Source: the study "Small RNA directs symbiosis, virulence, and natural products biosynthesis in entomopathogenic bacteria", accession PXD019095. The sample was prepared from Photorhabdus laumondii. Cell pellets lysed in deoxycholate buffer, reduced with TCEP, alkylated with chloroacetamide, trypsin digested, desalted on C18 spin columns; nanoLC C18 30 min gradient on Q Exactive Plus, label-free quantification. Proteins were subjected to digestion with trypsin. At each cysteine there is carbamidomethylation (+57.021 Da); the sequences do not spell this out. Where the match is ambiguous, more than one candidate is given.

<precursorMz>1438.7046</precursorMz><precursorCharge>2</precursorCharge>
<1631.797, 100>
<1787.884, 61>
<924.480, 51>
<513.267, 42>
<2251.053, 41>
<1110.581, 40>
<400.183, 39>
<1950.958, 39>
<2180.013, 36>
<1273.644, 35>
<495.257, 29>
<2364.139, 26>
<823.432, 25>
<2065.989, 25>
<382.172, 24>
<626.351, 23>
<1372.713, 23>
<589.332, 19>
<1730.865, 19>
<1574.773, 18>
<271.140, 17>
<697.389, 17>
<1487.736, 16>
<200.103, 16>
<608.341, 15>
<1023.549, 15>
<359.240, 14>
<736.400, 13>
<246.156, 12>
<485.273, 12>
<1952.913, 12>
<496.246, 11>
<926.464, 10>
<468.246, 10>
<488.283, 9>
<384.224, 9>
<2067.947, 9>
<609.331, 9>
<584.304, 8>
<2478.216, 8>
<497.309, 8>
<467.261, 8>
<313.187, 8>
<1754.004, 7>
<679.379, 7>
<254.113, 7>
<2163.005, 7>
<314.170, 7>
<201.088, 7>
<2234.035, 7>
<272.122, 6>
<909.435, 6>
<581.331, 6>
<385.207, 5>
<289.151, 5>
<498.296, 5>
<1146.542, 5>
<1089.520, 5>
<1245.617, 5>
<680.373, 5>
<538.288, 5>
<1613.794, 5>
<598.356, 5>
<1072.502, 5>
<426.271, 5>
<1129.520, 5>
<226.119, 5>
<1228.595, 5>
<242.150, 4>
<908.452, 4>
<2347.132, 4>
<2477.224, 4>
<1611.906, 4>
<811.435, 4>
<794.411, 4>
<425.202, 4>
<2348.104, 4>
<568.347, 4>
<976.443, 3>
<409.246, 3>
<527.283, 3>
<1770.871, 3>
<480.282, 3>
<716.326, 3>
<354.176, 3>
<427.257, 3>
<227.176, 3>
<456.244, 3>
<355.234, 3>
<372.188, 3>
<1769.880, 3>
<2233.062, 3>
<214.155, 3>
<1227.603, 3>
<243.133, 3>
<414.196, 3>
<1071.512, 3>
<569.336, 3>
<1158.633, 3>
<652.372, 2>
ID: EAAQILANDYGVGSDVYSVTSFTELAR
Confidence in the match: 99%
Other possibilities: none close
PTMs: none | Theoretical neutral mass: 2875.3876 Da | Precursor error: +2.5 ppm | Explained intensity: 90% | Bonds covered: 24 of 26 | Neutral mass: 2875.395 Da
Identified fragments:
m/z 1631.797: y15
m/z 1787.884: y17
m/z 924.480: y8
m/z 513.267: b5
m/z 2251.053: y21
m/z 1110.581: y10
m/z 400.183: b4
m/z 1950.958: y18
m/z 2180.013: y20
m/z 1273.644: y11
m/z 495.257: b5-H2O
m/z 2364.139: y22
m/z 823.432: y7
m/z 2065.989: y19
m/z 382.172: b4-H2O
m/z 626.351: b6
m/z 1372.713: y12
m/z 589.332: y5
m/z 1730.865: y16
m/z 1574.773: y14
m/z 271.140: internal AAQ
m/z 697.389: b7
m/z 1487.736: y13
m/z 200.103: internal AQ
m/z 608.341: b6-H2O
m/z 1023.549: y9
m/z 359.240: y3
m/z 736.400: y6
m/z 246.156: y2
m/z 485.273: a5
m/z 1952.913: b19
m/z 496.246: b5-NH3
m/z 926.464: b9
m/z 488.283: y4
m/z 384.224: internal AAQI
m/z 609.331: b6-NH3
m/z 2478.216: y23 13C
m/z 313.187: internal AQI
m/z 679.379: b7-H2O
m/z 254.113: b3-H2O
m/z 2163.005: y20-NH3
m/z 314.170: internal ELA
m/z 201.088: b2
m/z 2234.035: y21-NH3
m/z 272.122: b3
m/z 909.435: b9-NH3
m/z 1146.542: b11
m/z 1089.520: b10
m/z 1245.617: b12
m/z 680.373: b7-H2O 13C
m/z 1613.794: y15-H2O
m/z 598.356: a6
m/z 1072.502: b10-NH3
m/z 426.271: internal AQIL
m/z 1129.520: b11-NH3
m/z 1228.595: b12-NH3
m/z 242.150: internal QI
m/z 908.452: b9-H2O
m/z 2347.132: y22-NH3
m/z 2477.224: y23
m/z 811.435: b8
m/z 794.411: b8-NH3
m/z 2348.104: y22-NH3 13C
m/z 1770.871: y17-NH3
m/z 227.176: internal IL
m/z 355.234: internal QIL
m/z 372.188: a4
m/z 1769.880: y17-H2O
m/z 2233.062: y21-H2O
m/z 214.155: internal QI-CO
m/z 1227.603: b12-H2O
m/z 243.133: internal EL
m/z 414.196: internal LAND
m/z 1071.512: b10-H2O